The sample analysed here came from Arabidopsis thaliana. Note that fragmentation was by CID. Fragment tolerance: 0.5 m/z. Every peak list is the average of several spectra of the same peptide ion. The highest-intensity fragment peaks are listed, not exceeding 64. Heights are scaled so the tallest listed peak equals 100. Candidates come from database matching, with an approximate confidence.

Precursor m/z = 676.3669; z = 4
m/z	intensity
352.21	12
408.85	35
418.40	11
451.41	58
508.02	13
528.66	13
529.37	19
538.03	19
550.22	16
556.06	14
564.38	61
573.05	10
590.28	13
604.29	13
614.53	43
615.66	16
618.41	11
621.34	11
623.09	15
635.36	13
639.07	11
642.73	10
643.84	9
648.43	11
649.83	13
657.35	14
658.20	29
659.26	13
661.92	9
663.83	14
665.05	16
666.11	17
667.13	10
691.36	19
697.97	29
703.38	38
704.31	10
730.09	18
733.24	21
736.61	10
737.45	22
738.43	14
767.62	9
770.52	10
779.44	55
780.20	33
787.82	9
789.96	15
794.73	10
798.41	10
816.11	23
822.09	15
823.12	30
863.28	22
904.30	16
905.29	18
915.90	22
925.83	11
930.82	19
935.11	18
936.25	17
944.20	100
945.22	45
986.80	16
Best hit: [iTRAQ8plex]-VNANIGNSAVASSIEEEVYK[iTRAQ8plex]
Match probability: 90%
Elemental formula: C103[13C]14H192N30[15N]2O40
Protein: Phosphomethylpyrimidine synthase, chloroplastic (THIC, O82392)
Position in protein: 225-244
Organism: Arabidopsis thaliana
Order not shown by the fragments: V1-N4, G6-A9, A11-V18
Assigned peaks: 451.41 (y(1)) | 614.53 (y(2)) | 615.66 (y(2) isotope) | 623.09 (b(10) 2+) | 703.38 (b(4)) | 704.31 (b(4) isotope) | 730.09 (y(10) 2+) | 779.44 (y(11) 2+) | 944.20 (y(15) 2+)